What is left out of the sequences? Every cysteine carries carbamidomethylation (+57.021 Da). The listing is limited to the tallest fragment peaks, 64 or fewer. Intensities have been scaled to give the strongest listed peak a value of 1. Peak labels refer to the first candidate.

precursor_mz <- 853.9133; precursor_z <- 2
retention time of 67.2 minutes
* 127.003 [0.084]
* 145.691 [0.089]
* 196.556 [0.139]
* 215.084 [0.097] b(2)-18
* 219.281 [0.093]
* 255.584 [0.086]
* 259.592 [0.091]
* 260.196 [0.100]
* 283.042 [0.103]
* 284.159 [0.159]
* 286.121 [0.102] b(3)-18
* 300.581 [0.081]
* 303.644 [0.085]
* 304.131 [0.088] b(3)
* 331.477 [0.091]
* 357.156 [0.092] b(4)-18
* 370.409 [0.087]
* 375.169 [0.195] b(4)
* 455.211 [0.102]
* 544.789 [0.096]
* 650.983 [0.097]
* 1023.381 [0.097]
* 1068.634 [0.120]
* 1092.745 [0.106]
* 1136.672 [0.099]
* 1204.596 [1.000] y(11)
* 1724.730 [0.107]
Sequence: MTAAQPSETTVGNMIR (0.60); none of these (0.40)
Measured neutral mass: 1705.812 Da

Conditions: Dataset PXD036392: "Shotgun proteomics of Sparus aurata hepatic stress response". Source species: Sparus aurata. The sample: material: liver; trial: overcrowding; time: 54 days. The protease here was trypsin. Acquisition was done on Q Exactive.